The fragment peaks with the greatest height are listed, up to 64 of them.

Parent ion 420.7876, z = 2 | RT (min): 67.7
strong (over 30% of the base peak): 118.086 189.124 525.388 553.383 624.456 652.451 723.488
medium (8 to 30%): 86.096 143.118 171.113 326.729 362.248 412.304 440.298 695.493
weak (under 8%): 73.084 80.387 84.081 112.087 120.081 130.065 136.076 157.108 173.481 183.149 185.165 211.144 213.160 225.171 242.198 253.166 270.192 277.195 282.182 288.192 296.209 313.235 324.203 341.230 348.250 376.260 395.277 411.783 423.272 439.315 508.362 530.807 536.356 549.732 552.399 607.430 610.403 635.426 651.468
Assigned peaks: 118.086 is y1 | 189.124 is y2 | 288.192 is y3 | 270.192 is b2 | 341.230 is b3 | 440.298 is b4 | 553.383 is b5 | 277.195 is b5++ | 652.451 is b6 | 326.729 is b6++ | 723.488 is b7 | 362.248 is b7++ | 171.113 is y2-H2O | 253.166 is b2-NH3 | 324.203 is b3-NH3 | 423.272 is b4-NH3 | 536.356 is b5-NH3 | 635.426 is b6-NH3 | 242.198 is a2 | 313.235 is a3 | 412.304 is a4 | 525.388 is a5 | 624.456 is a6 | 695.493 is a7 | 411.783 is p-H2O++ | 185.165 is int(VI-CO) | 213.160 is int(VI) | 86.096 is imm(L/I) | 112.087 is imm(R-NH3)
Shortlist:
#1 RLAVIVAV	low
#2 RLAVLVAV	low

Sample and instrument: The sample under study is from Homo sapiens. Sample conditions: run type: fraction series; strain: SK-N-MC expressing HLA-A*02:01; material: cells; health: Ewing sarcoma; treatment: interferon gamma; dose: 100 IU/mL; time: 24 h; extract: HLA class I peptides (bb7.2 immunoprecipitation); fraction: 3. Protease: none. Acquisition details: instrument Orbitrap Fusion, fragmentation HCD.